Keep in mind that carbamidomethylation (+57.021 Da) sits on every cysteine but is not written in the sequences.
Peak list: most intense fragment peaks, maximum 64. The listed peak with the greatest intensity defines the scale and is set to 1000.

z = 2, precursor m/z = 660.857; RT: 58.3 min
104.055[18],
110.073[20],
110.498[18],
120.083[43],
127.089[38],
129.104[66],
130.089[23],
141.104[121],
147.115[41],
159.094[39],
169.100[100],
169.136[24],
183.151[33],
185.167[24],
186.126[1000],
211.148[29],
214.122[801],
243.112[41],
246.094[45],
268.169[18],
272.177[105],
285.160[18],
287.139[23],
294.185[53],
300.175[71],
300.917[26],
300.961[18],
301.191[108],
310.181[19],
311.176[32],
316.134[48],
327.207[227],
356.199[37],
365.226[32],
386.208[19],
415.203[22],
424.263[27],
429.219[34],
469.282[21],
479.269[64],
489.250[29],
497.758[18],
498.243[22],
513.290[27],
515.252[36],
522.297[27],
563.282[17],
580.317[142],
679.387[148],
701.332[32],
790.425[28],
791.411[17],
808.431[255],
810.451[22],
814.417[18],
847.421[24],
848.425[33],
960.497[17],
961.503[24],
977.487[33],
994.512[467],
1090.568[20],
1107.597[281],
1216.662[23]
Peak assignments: F immonium (120.083), y1-H2O (129.104), y1-NH3 (130.089), y1 (147.115), W immonium (159.094), a2 (186.126), b2 (214.122), internal IW-CO (272.177), internal TNA (287.139), y2 (294.185), internal IW (300.175), b3-NH3 (310.181), internal WE (316.134), b3 (327.207), y3 (365.226), internal VTNA (386.208), internal WEV (415.203), internal IWE (429.219), y4 (479.269), y8-NH3²⁺ (489.250), y8²⁺ (497.758), b4 (513.290), y5 (580.317), y6 (679.387), y7-H2O (790.425), y7-NH3 (791.411), y7 (808.431), y8-NH3 (977.487), y8 (994.512), y9-NH3 (1090.568), y9 (1107.597)
Top hit: NVIWEVTNAFK, fairly high, 90%
Elemental formula: C62H93N15O17 | Calculated mass: 1319.6874 Da | Backbone bonds with an ion: 9 of 10 | Precursor neutral mass: 1319.699 Da | Residues whose order the peaks leave open: N1-V2

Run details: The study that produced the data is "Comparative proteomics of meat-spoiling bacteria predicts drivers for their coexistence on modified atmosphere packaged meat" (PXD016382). The sample: material: bacterial cells; medium: meat simulation medium; time: exponential growth phase. Protease: trypsin. The measurements used Q Exactive HF-X as the mass spectrometer and HCD for fragmentation.